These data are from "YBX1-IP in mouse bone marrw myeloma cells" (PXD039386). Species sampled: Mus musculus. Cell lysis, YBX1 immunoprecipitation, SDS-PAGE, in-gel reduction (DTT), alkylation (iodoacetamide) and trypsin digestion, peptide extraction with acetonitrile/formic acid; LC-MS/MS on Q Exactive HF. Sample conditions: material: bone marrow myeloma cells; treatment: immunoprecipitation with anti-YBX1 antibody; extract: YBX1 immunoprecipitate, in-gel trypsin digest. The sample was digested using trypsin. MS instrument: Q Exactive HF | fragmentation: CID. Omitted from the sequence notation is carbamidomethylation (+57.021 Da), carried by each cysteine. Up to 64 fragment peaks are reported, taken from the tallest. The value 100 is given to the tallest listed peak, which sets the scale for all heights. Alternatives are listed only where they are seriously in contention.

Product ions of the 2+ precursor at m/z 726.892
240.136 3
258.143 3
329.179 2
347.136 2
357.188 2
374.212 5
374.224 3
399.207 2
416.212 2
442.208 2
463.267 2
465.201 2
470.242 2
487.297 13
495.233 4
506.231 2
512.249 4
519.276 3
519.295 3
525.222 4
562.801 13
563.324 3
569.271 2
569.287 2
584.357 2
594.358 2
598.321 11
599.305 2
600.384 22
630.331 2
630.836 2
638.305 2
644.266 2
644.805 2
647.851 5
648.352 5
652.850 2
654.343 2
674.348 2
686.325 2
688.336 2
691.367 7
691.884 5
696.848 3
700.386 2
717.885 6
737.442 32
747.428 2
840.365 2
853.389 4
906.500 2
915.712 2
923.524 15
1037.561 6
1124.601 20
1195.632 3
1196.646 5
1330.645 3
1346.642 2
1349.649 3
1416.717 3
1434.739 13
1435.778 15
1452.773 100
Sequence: ASVASNWHLLQAR
ID confidence: high
Calculated monoisotopic mass: 1451.7633 Da
Species: Mus musculus
Precursor neutral mass: 1451.769 Da
Residues whose order the peaks leave open: Q11-R13
Peak assignments: 374.21 -> y3 | 487.30 -> y4 | 600.38 -> y5 | 737.44 -> y6 | 923.52 -> y7 | 1037.56 -> y8 | 1124.60 -> y9 | 562.80 -> y9++ | 1195.63 -> y10 | 598.32 -> y10++ | 647.85 -> y11++ | 691.37 -> y12++ | 258.14 -> b3 | 329.18 -> b4 | 416.21 -> b5 | 853.39 -> b8 | 357.19 -> y3-NH3 | 906.50 -> y7-NH3 | 240.14 -> b3-H2O | 512.25 -> b6-H2O | 630.84 -> b12-H2O++ | 717.89 -> precursor-H2O++ | 1452.77 -> precursor | 525.22 -> int. SNWH | 648.35 -> y11++ iso1